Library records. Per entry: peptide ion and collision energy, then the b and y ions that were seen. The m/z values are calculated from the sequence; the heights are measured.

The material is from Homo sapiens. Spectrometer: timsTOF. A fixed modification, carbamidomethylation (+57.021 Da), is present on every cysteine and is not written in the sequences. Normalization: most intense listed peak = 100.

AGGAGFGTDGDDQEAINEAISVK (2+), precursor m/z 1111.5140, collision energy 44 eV
333.213 56 y(3)
461.214 91 b(6)
517.334 37 y(5)
734.310 100 b(9)
760.420 59 y(7)
873.504 56 y(8)
906.359 62 b(11)
1278.487 74 b(14)
1462.608 29 b(16)

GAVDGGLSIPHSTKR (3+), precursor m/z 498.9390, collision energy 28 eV
228.134 15 b(3)
314.680 26 y(5) 2+
343.161 22 b(4)
363.206 45 y(6) 2+
400.183 22 b(5)
404.262 14 y(3)
463.264 30 y(8) 2+
491.294 41 y(4)
519.806 25 y(9) 2+
548.317 33 y(10) 2+
576.828 39 y(11) 2+
628.353 16 y(5)
634.341 100 y(12) 2+
657.320 21 b(8)
683.875 28 y(13) 2+
725.405 96 y(6)
838.489 30 y(7)
925.521 19 y(8)
1267.675 17 y(12)

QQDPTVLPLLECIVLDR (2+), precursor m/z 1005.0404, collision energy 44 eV
290.146 100 y(2)
502.298 28 y(4)
570.252 50 b(5)
669.320 76 b(6)
775.413 24 y(6)
782.404 25 b(7)
1227.677 79 y(10)
1234.668 44 b(11)
1340.761 42 y(11)
1439.829 34 y(12)

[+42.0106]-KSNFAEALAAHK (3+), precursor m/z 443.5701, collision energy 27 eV
284.172 100 y(2)
295.650 26 b(5) 2+
355.209 23 y(3)
372.188 21 b(3)
426.246 58 y(4)
519.256 8 b(4)
539.330 32 y(5)
590.293 34 b(5)
610.367 26 y(6)
719.336 15 b(6)
739.410 34 y(7)
790.373 49 b(7)
810.447 25 y(8)
903.457 12 b(8)
1045.531 9 b(10)

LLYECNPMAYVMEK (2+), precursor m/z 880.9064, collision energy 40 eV
227.175 20 b(2)
276.155 23 y(2)
390.239 48 b(3)
407.196 100 y(3)
506.264 50 y(4)
519.281 55 b(4)
669.328 58 y(5)
679.312 27 b(5)
740.365 51 y(6)
793.355 27 b(6)
871.405 27 y(7)
890.408 15 b(7)
968.458 72 y(8)
1021.448 24 b(8)
1082.501 41 y(9)
1092.485 14 b(9)
1242.532 30 y(10)
1255.549 11 b(10)
1354.617 16 b(11)
1371.574 11 y(11)
1534.637 10 y(12)
1614.700 9 b(13)
1647.722 9 y(13)